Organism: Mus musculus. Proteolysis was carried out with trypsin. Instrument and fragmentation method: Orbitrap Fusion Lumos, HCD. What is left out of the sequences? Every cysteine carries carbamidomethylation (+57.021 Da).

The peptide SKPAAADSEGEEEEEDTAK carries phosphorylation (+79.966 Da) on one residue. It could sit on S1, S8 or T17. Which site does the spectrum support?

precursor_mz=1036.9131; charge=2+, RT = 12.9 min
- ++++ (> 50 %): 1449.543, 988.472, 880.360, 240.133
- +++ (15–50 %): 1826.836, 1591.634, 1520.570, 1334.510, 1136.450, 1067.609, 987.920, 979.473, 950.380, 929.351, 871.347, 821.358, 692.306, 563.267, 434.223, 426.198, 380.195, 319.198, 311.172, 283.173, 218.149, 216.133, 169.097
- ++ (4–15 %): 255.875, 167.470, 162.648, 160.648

The residue carrying it is S8: SKPAAADS[Phospho]EGEEEEEDTAK. A fit to b2 at 216.133 and y17(2+) at 929.351 is obtained with S8 and not with S1. When tested against y3 at 319.198, y4 at 434.223 and y10 at 1136.450, the placement at S8 holds and the placement at T17 does not.

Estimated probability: 99%
Fragment assignments: 169.10 = internal PA, 216.13 = b2, 218.15 = y2, 240.13 = internal PAA, 311.17 = internal PAAA, 319.20 = y3, 426.20 = internal PAAAD, 434.22 = y4, 563.27 = y5, 692.31 = y6, 821.36 = y7, 880.36 = y17-H3PO4(2+), 929.35 = y17(2+), 950.38 = y8, 987.92 = p-H3PO4(2+), 1136.45 = y10, 1334.51 = y12-H3PO4, 1449.54 = y13-H3PO4, 1520.57 = y14-H3PO4, 1591.63 = y15-H3PO4